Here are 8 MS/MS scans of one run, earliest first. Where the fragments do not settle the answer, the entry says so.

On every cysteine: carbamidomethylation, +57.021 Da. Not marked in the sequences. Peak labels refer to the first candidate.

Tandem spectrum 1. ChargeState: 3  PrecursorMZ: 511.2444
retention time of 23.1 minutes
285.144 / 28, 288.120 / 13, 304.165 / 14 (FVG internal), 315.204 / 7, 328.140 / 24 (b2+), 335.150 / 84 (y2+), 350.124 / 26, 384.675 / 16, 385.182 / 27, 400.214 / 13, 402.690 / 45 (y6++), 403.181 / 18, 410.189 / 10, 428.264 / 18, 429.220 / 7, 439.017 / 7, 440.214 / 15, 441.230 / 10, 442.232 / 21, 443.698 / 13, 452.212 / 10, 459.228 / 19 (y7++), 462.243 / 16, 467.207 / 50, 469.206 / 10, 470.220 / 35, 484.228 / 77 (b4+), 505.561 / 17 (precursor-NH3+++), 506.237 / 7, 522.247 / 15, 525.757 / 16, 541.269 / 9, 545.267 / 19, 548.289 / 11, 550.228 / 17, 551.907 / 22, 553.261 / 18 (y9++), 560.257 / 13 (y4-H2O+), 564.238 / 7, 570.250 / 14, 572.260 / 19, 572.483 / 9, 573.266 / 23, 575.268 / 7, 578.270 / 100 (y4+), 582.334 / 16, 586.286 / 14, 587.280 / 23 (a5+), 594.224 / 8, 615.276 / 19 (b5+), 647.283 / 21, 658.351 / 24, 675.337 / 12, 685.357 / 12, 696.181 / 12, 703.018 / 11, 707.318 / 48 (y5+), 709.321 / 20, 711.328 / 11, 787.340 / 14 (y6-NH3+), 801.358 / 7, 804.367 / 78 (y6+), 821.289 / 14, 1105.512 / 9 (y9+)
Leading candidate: (carb)-HFVGMLPEKDCR 75%
Precursor neutral mass: 1530.711 Da

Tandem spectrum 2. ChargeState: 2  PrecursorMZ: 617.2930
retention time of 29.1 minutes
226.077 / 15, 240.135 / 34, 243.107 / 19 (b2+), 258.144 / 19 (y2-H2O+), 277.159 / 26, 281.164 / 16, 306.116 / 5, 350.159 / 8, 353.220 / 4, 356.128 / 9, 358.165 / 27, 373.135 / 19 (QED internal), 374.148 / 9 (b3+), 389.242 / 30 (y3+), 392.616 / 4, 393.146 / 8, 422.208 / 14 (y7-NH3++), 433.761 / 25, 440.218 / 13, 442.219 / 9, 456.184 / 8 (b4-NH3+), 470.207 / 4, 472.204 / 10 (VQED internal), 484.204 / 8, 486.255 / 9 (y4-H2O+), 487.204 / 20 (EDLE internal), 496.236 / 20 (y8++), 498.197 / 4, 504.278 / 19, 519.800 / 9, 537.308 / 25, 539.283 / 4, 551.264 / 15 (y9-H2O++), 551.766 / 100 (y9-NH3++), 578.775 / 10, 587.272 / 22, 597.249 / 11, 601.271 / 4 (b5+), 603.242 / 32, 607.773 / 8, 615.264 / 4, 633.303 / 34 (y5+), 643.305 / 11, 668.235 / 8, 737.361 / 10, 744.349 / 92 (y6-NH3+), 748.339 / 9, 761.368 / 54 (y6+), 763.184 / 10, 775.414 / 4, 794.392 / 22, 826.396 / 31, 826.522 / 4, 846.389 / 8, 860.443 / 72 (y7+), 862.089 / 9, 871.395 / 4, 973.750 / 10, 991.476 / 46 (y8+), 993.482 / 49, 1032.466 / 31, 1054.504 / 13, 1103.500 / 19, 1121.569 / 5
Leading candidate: (carb)-AQMVQEDLEK 60%
Precursor neutral mass: 1232.571 Da

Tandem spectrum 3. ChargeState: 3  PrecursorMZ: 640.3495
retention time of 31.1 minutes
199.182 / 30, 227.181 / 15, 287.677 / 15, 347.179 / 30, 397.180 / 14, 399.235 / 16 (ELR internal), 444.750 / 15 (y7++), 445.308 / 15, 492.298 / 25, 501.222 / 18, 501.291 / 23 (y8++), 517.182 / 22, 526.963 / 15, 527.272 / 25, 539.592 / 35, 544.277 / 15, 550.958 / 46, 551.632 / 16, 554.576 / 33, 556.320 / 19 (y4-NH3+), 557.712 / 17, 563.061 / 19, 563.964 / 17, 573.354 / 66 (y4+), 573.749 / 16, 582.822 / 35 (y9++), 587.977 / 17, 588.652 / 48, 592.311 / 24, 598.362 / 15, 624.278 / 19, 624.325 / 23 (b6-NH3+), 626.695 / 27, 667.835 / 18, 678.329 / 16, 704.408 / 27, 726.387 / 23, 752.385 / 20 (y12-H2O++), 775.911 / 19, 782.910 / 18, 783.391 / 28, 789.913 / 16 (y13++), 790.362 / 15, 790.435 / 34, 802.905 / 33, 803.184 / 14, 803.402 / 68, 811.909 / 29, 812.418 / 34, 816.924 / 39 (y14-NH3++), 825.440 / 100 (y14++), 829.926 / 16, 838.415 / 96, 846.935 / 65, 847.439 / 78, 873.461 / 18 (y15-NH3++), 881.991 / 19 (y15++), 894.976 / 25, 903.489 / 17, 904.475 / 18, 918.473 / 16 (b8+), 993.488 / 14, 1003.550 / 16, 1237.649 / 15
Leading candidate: (carb)-ILAGDKNYITVDELRR 35%
Precursor neutral mass: 1918.027 Da

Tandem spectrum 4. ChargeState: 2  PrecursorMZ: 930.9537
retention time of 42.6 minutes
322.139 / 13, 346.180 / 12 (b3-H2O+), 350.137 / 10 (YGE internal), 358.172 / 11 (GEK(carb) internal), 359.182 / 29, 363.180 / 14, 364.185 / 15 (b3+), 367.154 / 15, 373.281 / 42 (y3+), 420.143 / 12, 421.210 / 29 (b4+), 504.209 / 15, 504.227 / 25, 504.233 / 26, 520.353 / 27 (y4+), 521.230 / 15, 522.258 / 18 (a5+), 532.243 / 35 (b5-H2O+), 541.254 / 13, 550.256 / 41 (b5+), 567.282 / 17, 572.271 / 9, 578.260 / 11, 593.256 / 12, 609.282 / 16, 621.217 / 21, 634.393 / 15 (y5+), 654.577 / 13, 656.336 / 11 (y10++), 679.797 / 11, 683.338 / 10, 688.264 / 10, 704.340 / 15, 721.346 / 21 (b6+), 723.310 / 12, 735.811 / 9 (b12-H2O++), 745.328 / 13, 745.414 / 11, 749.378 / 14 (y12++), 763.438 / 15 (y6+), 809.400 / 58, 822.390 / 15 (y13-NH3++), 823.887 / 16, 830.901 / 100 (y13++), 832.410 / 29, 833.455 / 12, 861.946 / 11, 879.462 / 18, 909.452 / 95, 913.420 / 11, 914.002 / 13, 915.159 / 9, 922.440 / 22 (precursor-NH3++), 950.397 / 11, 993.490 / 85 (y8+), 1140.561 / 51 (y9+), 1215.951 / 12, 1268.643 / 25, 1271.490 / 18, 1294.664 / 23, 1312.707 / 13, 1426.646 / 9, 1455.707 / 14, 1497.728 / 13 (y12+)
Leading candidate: SIYGEK(carb)FDDENFILK 90%
Mass error: -0.7 ppm
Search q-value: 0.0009
Precursor neutral mass: 1859.893 Da

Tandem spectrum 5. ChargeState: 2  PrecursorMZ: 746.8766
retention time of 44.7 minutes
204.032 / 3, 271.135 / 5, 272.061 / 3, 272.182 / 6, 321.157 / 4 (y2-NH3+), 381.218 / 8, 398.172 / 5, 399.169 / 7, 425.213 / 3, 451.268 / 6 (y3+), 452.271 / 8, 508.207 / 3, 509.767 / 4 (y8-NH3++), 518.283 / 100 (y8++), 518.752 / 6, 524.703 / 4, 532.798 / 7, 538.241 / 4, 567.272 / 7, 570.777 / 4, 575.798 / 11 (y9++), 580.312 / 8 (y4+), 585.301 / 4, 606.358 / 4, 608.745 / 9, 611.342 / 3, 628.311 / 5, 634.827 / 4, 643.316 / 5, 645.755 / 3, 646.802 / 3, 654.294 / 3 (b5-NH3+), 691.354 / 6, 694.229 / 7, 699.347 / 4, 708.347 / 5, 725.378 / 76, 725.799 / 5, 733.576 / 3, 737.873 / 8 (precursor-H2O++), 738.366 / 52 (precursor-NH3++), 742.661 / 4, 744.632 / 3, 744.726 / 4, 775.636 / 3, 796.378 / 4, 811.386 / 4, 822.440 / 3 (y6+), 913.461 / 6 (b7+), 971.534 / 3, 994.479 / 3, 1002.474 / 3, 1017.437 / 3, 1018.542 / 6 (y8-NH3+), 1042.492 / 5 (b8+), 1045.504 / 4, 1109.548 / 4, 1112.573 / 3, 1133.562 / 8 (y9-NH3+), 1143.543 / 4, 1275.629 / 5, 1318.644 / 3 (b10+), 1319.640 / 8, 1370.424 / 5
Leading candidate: (carb)-WIDGRLEELYR 90%
Mass error: -5.6 ppm
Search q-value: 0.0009
Precursor neutral mass: 1491.739 Da

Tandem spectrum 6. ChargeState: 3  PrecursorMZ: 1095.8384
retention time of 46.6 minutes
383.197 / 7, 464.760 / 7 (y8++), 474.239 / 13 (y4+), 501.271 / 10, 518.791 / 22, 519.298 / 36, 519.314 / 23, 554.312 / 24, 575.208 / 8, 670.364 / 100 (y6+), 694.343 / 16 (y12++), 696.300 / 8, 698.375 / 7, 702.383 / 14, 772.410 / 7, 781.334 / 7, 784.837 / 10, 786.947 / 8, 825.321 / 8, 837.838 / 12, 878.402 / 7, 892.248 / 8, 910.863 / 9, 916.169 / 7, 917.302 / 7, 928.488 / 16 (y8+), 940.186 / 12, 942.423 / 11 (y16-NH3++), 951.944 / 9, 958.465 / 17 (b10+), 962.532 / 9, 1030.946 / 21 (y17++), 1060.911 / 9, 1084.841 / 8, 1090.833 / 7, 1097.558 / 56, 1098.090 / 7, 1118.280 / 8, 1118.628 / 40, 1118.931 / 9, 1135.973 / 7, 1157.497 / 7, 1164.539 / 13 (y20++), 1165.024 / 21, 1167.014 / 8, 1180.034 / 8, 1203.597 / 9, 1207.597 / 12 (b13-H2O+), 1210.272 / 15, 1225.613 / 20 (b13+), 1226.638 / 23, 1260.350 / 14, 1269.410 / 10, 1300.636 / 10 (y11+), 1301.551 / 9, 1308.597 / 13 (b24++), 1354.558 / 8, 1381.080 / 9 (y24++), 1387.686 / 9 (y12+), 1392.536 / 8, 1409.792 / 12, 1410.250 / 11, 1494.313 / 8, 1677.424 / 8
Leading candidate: ALGALVDSCAPGLCPDWDSWDASK(carb)PVNNAR 30%
Precursor neutral mass: 3284.493 Da

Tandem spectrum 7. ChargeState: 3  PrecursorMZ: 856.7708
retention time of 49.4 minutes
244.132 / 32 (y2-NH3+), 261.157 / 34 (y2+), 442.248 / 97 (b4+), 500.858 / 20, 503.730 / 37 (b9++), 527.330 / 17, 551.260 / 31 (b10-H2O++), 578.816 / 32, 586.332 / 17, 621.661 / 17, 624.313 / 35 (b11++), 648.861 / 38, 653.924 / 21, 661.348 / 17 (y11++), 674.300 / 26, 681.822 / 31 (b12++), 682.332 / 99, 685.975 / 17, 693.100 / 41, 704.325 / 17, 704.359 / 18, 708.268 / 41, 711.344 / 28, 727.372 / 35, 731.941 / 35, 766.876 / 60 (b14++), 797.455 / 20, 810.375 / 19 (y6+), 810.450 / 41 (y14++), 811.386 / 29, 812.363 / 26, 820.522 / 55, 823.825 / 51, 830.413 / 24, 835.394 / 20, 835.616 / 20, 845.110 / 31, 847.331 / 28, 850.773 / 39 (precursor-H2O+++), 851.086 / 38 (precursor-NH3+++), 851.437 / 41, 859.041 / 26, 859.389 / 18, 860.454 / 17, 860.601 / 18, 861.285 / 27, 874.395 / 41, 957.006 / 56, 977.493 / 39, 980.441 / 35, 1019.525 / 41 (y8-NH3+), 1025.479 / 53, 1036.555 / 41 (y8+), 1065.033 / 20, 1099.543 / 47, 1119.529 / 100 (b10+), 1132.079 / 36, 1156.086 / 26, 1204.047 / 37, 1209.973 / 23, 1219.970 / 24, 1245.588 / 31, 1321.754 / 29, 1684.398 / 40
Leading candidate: RIGN(deam)NFMDGLKDGIILCEFINK 65%; RIGNN(deam)FMDGLKDGIILCEFINK 10%
The fragments leave the site open.
Precursor neutral mass: 2567.291 Da

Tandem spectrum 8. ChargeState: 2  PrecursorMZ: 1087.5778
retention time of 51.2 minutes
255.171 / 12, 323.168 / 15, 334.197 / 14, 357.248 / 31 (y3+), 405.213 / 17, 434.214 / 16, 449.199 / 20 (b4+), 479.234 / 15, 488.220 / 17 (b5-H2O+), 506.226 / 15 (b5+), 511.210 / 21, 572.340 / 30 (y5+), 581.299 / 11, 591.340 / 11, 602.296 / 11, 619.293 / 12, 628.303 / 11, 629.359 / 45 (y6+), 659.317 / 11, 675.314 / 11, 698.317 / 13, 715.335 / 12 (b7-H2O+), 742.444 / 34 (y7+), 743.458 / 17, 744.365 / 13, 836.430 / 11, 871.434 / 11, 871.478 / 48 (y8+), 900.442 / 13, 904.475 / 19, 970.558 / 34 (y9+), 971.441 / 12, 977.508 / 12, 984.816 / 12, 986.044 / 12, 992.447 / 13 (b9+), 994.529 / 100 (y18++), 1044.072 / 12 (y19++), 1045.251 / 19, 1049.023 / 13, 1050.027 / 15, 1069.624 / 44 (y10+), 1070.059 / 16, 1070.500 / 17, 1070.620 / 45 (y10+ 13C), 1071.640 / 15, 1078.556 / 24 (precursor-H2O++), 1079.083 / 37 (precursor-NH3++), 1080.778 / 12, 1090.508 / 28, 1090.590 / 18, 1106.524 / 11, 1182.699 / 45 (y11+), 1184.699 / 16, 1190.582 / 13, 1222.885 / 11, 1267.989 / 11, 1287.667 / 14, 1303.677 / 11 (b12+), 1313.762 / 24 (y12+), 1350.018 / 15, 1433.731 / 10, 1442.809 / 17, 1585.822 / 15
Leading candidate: SVFN(deam)GLNQMIVVELGTNPLK 98%
Mass error: -2.0 ppm
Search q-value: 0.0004
Precursor neutral mass: 2173.141 Da

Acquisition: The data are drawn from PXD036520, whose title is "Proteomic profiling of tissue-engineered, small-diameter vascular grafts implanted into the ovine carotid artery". The sample was taken from Ovis aries. Proteomic profiling of biodegradable small-diameter tissue-engineered vascular grafts explanted from the sheep carotid artery after long-term implantation, to find molecular signatures of graft remodelling or failure. Grafts are compared with intact contralateral carotid arteries from the same animals. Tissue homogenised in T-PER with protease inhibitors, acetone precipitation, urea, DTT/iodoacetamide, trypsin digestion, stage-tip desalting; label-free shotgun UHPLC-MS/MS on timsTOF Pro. Protease used: trypsin. Spectra from timsTOF Pro.